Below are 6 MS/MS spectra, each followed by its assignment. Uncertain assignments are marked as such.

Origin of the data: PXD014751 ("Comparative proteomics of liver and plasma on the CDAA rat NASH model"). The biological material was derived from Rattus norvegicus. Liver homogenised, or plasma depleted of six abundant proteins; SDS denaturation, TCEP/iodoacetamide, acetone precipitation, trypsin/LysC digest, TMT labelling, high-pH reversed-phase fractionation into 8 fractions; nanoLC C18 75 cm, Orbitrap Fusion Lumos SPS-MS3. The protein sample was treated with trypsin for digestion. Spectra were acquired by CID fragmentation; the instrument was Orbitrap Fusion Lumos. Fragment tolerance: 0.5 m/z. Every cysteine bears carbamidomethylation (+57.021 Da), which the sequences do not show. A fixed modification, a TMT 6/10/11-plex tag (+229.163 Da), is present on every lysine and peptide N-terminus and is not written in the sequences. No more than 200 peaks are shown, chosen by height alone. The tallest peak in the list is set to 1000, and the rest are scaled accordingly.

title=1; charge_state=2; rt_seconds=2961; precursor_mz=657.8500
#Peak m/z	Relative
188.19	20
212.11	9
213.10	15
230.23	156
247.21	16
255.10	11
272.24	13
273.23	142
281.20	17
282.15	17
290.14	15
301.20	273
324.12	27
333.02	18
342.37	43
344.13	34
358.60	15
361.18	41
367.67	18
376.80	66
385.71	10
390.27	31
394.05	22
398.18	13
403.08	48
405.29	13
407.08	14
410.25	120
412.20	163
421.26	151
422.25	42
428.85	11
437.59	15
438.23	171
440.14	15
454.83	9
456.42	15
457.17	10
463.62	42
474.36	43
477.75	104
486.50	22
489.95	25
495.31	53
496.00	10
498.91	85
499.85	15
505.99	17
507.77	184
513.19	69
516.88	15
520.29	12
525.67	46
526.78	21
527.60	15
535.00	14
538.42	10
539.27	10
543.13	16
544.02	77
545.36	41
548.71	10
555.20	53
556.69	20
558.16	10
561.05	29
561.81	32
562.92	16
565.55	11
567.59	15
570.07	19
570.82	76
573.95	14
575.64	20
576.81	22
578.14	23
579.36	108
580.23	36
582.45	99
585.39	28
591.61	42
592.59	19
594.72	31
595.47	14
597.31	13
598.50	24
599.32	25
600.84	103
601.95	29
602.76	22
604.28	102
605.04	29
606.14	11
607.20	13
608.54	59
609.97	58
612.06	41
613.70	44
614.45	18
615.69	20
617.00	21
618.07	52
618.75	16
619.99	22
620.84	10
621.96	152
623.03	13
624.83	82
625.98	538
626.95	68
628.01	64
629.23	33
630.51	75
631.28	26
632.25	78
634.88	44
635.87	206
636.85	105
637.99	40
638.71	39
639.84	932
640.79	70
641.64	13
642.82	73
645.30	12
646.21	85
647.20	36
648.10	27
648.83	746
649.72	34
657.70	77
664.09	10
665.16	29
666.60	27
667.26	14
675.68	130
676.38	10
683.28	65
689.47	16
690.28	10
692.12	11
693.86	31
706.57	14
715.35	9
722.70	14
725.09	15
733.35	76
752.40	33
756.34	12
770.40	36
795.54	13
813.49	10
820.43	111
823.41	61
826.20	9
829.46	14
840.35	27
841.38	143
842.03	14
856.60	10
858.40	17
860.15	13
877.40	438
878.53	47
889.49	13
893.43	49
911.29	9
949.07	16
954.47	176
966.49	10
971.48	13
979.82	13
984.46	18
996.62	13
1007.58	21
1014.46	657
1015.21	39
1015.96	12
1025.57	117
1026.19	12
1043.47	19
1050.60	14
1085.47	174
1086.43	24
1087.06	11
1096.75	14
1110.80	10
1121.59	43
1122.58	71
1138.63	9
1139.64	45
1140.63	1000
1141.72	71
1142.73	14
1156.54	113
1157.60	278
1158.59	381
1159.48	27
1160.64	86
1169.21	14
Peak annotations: 273.23 is a1, 301.20 is b1, 344.13 is y3-NH3, 361.18 is y3, 410.25 is a2, 421.26 is b7^2 or b2-NH3, 438.23 is b2, 474.36 is y4, 477.75 is b8^2, 495.31 is b3, 498.91 is y10-H2O^2, 507.77 is y10^2, 545.36 is y5, 582.45 is b4, 632.25 is y6, 648.83 is prec-H2O^2, 683.28 is b5, 733.35 is y7, 752.40 is b6-H2O, 770.40 is b6, 820.43 is y8, 823.41 is b7-H2O, 841.38 is b7, 877.40 is y9, 878.53 is y9 isotope, 954.47 is b8, 1007.58 is b9-H2O, 1014.46 is y10, 1025.57 is b9, 1122.58 is b10-H2O, 1140.63 is b10, 1141.72 is b10 isotope
Best candidate: AHGSTSALADR (very strong)
PTMs: only the fixed ones
Error: -2.8 ppm
Matched intensity: 42%
Cleavages seen: 10 of 10
Protein match: Cathepsin Z (Ctsz, Q9R1T3)
Location: 96-106

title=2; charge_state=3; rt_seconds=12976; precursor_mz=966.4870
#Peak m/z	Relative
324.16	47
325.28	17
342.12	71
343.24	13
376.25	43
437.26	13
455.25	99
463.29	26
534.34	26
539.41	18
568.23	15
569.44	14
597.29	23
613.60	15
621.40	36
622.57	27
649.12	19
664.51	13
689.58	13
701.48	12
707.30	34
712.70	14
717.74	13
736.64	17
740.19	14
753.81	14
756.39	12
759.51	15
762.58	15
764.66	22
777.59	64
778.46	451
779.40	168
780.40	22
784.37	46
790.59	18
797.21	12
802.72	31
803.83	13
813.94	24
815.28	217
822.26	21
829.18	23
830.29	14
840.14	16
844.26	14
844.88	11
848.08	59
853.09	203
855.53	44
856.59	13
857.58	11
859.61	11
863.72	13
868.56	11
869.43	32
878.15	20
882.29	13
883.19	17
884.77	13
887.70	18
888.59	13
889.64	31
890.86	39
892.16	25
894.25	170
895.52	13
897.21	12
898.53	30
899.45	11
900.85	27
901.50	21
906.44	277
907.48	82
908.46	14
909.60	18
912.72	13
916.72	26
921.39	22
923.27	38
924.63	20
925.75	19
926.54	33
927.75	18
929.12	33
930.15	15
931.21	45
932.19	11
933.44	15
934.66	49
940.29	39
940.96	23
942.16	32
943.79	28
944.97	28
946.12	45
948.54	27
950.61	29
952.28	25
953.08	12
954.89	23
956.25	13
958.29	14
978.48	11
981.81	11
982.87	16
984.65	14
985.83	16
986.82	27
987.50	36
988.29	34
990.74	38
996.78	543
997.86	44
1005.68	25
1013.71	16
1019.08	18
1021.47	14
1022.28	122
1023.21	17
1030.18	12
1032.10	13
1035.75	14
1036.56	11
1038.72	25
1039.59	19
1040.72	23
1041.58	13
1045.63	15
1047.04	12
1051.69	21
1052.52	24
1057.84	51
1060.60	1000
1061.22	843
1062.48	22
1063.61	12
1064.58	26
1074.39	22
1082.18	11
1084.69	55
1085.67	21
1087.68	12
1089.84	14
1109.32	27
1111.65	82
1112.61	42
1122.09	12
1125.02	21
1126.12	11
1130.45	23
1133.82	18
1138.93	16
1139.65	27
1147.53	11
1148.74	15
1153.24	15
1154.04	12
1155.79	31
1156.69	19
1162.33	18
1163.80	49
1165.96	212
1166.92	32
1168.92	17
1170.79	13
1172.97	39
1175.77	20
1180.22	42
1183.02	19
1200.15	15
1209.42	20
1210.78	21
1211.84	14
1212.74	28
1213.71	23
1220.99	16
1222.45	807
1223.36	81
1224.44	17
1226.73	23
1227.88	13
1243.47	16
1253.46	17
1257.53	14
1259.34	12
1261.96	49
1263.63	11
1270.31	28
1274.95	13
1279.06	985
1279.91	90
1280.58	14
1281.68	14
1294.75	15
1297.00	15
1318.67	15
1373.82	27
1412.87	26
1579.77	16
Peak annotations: 342.12 is y2, 455.25 is y3, 778.46 is y6, 779.40 is y6 isotope, 848.08 is b14^2, 906.44 is y7, 907.48 is y7 isotope, 996.78 is b17^2, 1060.60 is b18^2, 1165.96 is b20^2, 1222.45 is b21^2, 1279.06 is b22^2
Best candidate: QSPVDIDTGTAQHDPSLQPLLICY (very strong)
PTMs: only the fixed ones
Error: -3.0 ppm
Matched intensity: 46%
Cleavages seen: 6 of 23
Protein match: Carbonic anhydrase 2 (Ca2, P27139)
Location: 28-51

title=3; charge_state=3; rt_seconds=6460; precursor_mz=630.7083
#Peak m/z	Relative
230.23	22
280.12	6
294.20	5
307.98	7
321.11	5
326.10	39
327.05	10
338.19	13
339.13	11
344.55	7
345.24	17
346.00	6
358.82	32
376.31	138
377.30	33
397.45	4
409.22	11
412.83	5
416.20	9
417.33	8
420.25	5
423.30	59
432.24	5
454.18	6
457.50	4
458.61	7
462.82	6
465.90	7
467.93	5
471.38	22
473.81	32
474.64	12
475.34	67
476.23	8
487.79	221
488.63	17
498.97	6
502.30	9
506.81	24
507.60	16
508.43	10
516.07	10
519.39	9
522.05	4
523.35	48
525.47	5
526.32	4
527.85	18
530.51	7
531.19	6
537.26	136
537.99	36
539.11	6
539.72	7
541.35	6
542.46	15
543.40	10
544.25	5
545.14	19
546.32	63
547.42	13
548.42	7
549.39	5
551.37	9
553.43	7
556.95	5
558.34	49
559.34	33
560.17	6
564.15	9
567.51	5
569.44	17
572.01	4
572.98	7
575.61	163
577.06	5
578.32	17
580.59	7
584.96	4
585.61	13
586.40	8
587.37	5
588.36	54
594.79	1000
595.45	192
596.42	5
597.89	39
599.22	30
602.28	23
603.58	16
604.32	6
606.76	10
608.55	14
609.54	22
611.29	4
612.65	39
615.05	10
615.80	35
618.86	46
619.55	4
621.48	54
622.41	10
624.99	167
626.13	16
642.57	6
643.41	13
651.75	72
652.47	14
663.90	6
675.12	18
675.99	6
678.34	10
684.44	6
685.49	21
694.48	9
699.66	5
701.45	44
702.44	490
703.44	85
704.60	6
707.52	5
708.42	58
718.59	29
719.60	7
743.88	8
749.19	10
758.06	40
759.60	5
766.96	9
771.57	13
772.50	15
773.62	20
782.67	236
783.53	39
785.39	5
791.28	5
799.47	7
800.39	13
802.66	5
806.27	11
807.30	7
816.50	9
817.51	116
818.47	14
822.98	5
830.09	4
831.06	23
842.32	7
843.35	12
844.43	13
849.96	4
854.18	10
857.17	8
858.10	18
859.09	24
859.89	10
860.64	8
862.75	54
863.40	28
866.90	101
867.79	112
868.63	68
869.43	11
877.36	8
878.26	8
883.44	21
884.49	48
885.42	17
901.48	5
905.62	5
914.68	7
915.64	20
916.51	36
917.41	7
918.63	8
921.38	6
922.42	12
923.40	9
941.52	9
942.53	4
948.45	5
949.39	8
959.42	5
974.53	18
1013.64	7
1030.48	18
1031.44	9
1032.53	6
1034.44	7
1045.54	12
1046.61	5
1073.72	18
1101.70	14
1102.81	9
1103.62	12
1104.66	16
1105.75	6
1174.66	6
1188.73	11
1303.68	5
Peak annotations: 358.82 is b2^2, 376.31 is y1, 377.30 is y1 isotope, 423.30 is b3^2, 475.34 is y2, 476.23 is y2 isotope, 487.79 is b4^2, 523.35 is y7^2, 537.26 is b5^2, 594.79 is b6^2, 624.99 is prec-H2O^3, 685.49 is y4-NH3, 702.44 is y4, 703.44 is y4 isotope, 708.42 is b8^2, 758.06 is b9^2, 817.51 is y5 or a3, 916.51 is y6, 917.41 is y6 isotope
Best candidate: KEEEVN(+0.98)NLVK (strong)
PTMs: deamidation on N6
Error: -2.5 ppm
Matched intensity: 46%
Cleavages seen: 7 of 9
Protein match: Peroxisomal trans-2-enoyl-CoA reductase (Pecr, Q9WVK3)
Location: 83-92

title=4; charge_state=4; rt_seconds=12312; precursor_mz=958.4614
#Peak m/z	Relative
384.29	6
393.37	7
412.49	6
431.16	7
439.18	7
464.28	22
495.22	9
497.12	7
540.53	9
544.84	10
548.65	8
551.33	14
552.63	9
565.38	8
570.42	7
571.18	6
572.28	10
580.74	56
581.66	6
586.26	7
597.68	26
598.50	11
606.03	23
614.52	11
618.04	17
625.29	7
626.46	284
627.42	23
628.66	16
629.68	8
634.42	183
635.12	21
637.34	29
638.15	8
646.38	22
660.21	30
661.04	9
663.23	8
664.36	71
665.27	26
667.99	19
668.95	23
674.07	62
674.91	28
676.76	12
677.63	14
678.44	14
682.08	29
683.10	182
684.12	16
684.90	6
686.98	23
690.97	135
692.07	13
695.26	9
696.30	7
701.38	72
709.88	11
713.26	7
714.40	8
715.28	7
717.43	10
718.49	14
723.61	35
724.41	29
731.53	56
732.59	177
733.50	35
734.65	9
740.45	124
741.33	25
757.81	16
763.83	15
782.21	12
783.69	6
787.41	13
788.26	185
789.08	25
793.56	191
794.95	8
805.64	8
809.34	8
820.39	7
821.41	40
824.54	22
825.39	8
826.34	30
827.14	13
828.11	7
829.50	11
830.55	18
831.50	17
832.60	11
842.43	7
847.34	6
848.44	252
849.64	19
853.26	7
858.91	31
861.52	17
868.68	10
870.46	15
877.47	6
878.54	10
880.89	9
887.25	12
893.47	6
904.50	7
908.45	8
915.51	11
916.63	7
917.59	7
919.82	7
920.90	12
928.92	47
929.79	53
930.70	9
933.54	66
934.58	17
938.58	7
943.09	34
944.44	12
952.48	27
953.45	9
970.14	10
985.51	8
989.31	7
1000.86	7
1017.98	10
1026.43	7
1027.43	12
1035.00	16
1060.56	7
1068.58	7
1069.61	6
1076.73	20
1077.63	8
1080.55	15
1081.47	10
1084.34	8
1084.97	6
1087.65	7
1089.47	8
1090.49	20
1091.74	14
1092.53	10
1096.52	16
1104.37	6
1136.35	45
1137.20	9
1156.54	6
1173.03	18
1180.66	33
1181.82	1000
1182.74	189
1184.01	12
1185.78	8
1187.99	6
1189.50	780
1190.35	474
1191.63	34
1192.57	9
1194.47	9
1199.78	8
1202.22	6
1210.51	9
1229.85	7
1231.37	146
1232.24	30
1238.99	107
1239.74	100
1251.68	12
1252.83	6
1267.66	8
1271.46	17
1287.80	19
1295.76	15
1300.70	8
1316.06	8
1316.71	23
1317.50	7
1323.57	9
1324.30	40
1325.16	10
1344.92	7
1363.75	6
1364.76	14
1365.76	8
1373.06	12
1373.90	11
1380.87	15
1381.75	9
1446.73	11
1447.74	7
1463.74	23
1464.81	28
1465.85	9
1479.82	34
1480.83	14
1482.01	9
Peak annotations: nothing assigned
Best candidate: none found

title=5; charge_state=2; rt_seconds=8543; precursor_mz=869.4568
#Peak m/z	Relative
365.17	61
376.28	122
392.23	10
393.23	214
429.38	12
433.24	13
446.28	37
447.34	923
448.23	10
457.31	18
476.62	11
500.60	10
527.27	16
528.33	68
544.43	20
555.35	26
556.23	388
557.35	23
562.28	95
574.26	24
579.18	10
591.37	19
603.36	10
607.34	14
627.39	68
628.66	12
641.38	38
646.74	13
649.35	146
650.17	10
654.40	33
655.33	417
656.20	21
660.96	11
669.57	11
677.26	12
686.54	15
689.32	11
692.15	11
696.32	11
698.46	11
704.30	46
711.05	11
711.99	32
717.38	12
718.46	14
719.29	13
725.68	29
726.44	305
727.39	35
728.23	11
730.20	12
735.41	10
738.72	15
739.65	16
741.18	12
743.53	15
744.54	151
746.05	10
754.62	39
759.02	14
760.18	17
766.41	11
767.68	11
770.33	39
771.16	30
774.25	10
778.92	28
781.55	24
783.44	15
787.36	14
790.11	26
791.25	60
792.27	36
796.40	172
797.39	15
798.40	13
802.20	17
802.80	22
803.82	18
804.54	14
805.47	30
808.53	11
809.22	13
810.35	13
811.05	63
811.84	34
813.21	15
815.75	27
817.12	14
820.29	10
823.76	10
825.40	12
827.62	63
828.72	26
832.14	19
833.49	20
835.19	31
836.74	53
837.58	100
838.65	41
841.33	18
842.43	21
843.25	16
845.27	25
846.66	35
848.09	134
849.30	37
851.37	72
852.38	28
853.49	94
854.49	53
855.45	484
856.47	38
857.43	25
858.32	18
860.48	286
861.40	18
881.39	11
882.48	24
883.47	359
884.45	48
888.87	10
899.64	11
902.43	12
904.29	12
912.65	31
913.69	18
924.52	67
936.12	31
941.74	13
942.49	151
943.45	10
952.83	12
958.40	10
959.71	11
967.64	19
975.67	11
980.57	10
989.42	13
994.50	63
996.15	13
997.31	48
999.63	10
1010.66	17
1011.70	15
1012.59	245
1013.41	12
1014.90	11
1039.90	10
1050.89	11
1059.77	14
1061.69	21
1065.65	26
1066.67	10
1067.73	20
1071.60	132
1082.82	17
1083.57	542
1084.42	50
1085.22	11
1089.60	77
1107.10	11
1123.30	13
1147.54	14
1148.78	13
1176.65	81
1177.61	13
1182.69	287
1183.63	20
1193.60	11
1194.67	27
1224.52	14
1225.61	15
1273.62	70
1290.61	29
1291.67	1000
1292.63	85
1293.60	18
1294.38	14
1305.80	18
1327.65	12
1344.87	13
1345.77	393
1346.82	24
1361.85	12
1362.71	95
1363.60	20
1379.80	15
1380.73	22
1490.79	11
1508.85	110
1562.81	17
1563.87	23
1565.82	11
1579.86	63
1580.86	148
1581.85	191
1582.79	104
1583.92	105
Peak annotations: 365.17 is a1, 376.28 is y1, 393.23 is b1, 447.34 is y2, 448.23 is y2 isotope, 528.33 is a2, 556.23 is b2, 557.35 is b2 isotope, 562.28 is y3, 627.39 is a3, 649.35 is y4, 650.17 is y4 isotope, 655.33 is b3, 656.20 is b3 isotope, 726.44 is b4, 727.39 is b4 isotope, 796.40 is y5, 797.39 is y5 isotope, 837.58 is b5-H2O, 838.65 is b5-H2O isotope, 855.45 is b5, 856.47 is b5 isotope, 860.48 is prec-H2O^2, 883.47 is y6, 884.45 is y6 isotope, 924.52 is b6-H2O, 942.49 is b6, 943.45 is b6 isotope, 994.50 is y7-H2O, 1012.59 is y7, 1013.41 is y7 isotope, 1065.65 is y8-H2O, 1066.67 is y8-H2O isotope, 1071.60 is b7-H2O, 1083.57 is y8, 1084.42 is y8 isotope, 1089.60 is b7, 1176.65 is b8, 1177.61 is b8 isotope, 1182.69 is y9, 1183.63 is y9 isotope, 1273.62 is b9-H2O, 1291.67 is b9, 1292.63 is b9 isotope, 1345.77 is y10, 1346.82 is y10 isotope, 1362.71 is b10, 1363.60 is b10 isotope
Best candidate: YYVAESFSDAK (very strong)
PTMs: only the fixed ones
Error: -2.1 ppm
Matched intensity: 67%
Cleavages seen: 10 of 10
Protein match: Phenylalanine-4-hydroxylase (Pah, P04176)
Location: 386-396

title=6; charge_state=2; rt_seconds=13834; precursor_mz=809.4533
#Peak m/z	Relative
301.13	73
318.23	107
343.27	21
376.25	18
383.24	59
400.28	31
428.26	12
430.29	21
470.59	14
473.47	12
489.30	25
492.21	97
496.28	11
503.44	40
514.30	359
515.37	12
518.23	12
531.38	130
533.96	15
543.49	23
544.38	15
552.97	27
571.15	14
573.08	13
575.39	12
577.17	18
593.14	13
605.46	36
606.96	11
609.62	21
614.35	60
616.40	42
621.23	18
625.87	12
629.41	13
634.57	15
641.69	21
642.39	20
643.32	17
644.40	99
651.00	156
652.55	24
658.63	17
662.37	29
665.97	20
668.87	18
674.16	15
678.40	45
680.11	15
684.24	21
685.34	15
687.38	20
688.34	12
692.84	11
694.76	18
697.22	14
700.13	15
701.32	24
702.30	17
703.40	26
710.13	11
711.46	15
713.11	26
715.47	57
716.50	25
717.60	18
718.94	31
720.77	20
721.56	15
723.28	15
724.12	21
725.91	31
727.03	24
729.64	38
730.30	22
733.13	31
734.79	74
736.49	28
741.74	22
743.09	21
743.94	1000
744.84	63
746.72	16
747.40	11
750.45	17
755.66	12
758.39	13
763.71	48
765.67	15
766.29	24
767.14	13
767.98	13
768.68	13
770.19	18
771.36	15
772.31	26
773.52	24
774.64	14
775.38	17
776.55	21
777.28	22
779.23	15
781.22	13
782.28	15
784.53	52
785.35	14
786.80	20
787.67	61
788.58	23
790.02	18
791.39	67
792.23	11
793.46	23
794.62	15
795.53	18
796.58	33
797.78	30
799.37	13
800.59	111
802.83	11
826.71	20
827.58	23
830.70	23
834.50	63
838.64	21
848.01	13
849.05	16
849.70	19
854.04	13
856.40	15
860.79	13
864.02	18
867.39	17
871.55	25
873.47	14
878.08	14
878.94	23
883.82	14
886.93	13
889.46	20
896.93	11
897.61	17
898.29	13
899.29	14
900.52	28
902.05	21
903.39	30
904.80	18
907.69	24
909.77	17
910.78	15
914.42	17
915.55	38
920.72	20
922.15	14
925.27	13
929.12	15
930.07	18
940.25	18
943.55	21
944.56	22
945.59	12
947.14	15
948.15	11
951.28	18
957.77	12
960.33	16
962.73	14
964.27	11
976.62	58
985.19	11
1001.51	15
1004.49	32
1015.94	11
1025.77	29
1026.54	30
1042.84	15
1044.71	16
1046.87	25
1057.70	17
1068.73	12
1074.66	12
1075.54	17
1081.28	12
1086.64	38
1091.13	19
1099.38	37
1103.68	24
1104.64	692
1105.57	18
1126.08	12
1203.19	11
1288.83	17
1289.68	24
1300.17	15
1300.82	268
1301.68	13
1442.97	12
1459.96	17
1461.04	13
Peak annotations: 318.23 is y2, 430.29 is b2, 514.30 is y4, 543.49 is b3, 614.35 is b4, 642.39 is y5, 715.47 is b5, 716.50 is b5 isotope, 784.53 is b6-H2O, 785.35 is b6-H2O isotope, 800.59 is prec-H2O^2, 871.55 is b7-H2O, 889.46 is b7, 903.39 is y8, 976.62 is b8, 1004.49 is y9, 1086.64 is b9-H2O, 1104.64 is b9, 1105.57 is b9 isotope, 1300.82 is b11, 1301.68 is b11 isotope
Best candidate: SILATSSSQPVWL (very strong)
PTMs: only the fixed ones
Error: -3.5 ppm
Matched intensity: 29%
Cleavages seen: 8 of 12
Protein match: Fatty acid synthase (Fasn, P12785)
Location: 1424-1436